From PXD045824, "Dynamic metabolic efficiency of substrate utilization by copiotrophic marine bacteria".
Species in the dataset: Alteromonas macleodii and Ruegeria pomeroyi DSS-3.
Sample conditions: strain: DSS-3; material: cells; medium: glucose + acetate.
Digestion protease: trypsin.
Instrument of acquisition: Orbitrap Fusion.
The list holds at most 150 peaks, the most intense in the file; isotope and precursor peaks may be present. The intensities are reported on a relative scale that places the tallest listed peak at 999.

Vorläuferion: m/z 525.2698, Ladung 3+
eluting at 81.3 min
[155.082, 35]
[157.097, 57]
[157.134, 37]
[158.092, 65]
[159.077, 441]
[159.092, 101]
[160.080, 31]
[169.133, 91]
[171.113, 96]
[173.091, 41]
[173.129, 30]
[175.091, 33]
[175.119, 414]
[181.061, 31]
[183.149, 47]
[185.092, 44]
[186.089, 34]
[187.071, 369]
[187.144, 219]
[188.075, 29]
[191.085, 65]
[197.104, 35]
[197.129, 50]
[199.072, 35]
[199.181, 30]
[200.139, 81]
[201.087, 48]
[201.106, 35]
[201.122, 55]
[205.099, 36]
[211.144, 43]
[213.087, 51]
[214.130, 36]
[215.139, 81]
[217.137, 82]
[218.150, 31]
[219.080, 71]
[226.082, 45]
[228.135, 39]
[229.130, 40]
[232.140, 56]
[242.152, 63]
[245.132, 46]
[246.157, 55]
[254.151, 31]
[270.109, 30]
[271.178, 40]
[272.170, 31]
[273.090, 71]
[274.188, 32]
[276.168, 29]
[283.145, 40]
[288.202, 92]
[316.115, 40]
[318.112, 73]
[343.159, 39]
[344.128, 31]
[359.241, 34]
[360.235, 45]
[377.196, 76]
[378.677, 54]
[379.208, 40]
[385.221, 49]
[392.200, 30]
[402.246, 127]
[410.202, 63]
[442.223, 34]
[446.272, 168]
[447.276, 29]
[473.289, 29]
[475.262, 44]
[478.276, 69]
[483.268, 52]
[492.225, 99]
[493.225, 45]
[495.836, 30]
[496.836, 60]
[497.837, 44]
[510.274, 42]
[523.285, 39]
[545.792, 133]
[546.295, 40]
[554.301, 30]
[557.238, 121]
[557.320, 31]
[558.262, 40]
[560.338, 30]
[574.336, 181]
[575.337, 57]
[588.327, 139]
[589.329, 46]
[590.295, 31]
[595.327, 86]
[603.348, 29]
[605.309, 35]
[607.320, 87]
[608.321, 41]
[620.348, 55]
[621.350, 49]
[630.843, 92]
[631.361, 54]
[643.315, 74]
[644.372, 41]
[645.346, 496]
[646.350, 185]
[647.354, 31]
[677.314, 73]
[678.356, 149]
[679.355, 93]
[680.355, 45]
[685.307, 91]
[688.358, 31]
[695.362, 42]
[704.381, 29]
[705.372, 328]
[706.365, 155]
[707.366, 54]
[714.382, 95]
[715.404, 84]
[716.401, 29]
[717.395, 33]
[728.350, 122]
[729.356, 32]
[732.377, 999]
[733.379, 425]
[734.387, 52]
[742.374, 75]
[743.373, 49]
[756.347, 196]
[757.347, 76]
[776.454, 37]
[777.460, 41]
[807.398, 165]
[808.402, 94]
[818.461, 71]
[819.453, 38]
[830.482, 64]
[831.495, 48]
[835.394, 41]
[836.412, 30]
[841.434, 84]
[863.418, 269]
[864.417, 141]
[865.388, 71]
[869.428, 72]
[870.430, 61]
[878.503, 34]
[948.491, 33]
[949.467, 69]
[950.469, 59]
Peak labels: 158.09 = y_1-NH3, 175.12 = y_1, 197.10 = b_2-NH3, 214.13 = b_2, 229.13 = y_2-NH3, 246.16 = y_2, 343.16 = b_6++, 344.13 = internal-PMD, 359.24 = y_3, 378.68 = b_7++, 442.22 = b_4, 446.27 = y_4, 447.28 = y_4 M+1, 492.23 = b_9-NH3++, 574.34 = y_5, 575.34 = y_5 M+1, 685.31 = b_6, 705.37 = y_6, 728.35 = a_7, 729.36 = a_7 M+1, 756.35 = b_7, 757.35 = b_7 M+1, 818.46 = y_7, 841.43 = a_8, 869.43 = b_8, 870.43 = b_8 M+1
Proposed peptide: GRPMDQALMQSLAR (confidence 99%)
Calculated mass: 1572.7865 Da | Error: +0.7 ppm | Share of listed intensity explained: 20% | Bond coverage: 10 of 13 | Protein match: tRNA (guanine-N(1)-)-methyltransferase (trmD, Q5LNE6) | Precursor neutral mass: 1572.788 Da
Probable second peptide in the scan: DAMSGWNLR (2+), giving 187.07 = b_2, 288.20 = y_2, 318.11 = b_3, 402.25 = y_3, 588.33 = y_4, 645.35 = y_5, 732.38 = y_6, 863.42 = y_7